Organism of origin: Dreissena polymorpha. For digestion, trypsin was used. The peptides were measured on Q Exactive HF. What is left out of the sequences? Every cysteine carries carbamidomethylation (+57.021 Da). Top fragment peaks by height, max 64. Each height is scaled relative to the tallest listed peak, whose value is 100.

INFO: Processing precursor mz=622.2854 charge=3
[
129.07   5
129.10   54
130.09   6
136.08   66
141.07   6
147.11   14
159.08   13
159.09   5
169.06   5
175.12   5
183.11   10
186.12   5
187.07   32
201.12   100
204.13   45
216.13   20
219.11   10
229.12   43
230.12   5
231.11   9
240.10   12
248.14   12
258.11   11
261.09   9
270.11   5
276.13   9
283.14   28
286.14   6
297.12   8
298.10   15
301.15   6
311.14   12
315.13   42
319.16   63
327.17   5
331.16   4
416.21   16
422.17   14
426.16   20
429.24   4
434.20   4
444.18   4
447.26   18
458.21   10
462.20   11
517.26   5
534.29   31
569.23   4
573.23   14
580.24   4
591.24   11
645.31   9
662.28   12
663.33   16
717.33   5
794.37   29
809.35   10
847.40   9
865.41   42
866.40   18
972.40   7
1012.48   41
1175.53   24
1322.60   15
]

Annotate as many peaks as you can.
y1 147.11, y2 204.13, y3 319.16, y4 447.26, y5 534.29, y6 663.33, y7 794.37, y8 865.41, y9 1012.48, y10 1175.53, y11 1322.60, b2 229.12, b3 286.14, y1-H2O 129.10, y1-NH3 130.09, y2-H2O 186.12, y3-H2O 301.15, y4-H2O 429.24, y5-NH3 517.26, y6-H2O 645.31, y8-H2O 847.40, y12-NH3++ 717.33, a2 201.12, internal-EG-CO 159.08, internal-EG-H2O 169.06, internal-EG 187.07, internal-SK 216.13, internal-FA 219.11, internal-EQ-H2O 240.10, internal-QF-CO 248.14, internal-EQ 258.11, internal-ME 261.09, internal-QF 276.13, internal-FY-CO 283.14, internal-GEQ-H2O 297.12, internal-FY 311.14, internal-GEQ 315.13, internal-SKN[Deamidated] 331.16, internal-EGEQ 444.18, internal-FYF 458.21, internal-GEQF 462.20, imm. Y 136.08

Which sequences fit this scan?
1. VEGEQFYFAMESKN[Deamidated]GK [0.99]

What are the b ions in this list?
b2 and b3.

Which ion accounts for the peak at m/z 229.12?
Assignment for m/z 229.12: b2, i.e. the first 2 residues (VE), charge 1+.

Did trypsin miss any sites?
Cleavage was missed after K13, for a total of 1.